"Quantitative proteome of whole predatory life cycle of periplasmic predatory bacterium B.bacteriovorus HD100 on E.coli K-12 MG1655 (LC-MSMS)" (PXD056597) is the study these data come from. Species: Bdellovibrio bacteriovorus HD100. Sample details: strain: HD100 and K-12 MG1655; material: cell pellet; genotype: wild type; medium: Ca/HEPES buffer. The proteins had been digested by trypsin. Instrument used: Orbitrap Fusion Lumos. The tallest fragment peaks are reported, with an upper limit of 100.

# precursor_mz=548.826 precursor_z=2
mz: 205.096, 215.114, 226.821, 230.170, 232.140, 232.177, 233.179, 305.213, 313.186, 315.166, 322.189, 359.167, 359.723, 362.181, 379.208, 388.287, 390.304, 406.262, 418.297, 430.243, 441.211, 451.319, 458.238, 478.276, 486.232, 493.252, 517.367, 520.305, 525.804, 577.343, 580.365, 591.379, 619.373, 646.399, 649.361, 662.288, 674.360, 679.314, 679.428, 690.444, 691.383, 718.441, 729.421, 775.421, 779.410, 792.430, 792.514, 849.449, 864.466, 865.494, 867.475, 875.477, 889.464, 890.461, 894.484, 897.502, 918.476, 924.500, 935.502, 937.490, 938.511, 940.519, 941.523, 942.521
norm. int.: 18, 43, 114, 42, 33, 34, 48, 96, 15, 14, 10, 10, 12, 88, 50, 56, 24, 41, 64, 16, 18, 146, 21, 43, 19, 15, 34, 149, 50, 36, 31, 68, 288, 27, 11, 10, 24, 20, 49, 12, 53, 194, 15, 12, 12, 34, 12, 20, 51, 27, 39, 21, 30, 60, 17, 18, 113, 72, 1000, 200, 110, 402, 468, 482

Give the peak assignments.
232.14 (y2), 379.21 (y3), 478.28 (y4), 577.34 (y5), 691.38 (y6), 406.26 (b1), 520.31 (b2), 619.37 (b3), 718.44 (b4), 215.11 (y2-NH3), 362.18 (y3-NH3), 674.36 (y6-NH3), 591.38 (a3), 690.44 (a4), 313.19 (internal NVV), 305.21 (cleaved tag)

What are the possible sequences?
[TMTpro]-TNVVFGR
ID confidence: 99%

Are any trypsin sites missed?
Zero missed sites.